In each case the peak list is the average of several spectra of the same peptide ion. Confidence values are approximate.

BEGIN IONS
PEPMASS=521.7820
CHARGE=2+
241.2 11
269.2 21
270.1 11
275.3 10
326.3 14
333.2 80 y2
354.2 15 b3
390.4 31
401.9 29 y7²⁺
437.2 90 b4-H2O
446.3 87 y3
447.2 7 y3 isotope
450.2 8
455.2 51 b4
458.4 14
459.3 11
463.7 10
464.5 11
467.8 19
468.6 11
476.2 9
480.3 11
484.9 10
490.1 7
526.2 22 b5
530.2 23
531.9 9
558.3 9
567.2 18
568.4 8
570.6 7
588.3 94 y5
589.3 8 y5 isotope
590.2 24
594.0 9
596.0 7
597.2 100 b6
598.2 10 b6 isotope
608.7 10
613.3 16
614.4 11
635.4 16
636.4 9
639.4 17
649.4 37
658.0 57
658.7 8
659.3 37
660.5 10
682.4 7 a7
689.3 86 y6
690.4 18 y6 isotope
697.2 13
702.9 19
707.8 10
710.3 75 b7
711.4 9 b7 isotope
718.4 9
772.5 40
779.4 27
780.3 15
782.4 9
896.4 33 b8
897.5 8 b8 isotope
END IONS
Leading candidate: Q[Gln->pyro-Glu]EITAALWK, probability 99%
Mods: cyclisation to pyroglutamate on Q1 | Elemental formula: C49H75N11O14 | Source protein: S-adenosylmethionine decarboxylase proenzyme (speD, P0A7F6) | Position in protein: 242-250 | Taxon: Escherichia coli

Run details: Sample species: Escherichia coli. Fragmentation mode: CID. Fragments were measured at unit resolution, so match them within 0.5 m/z.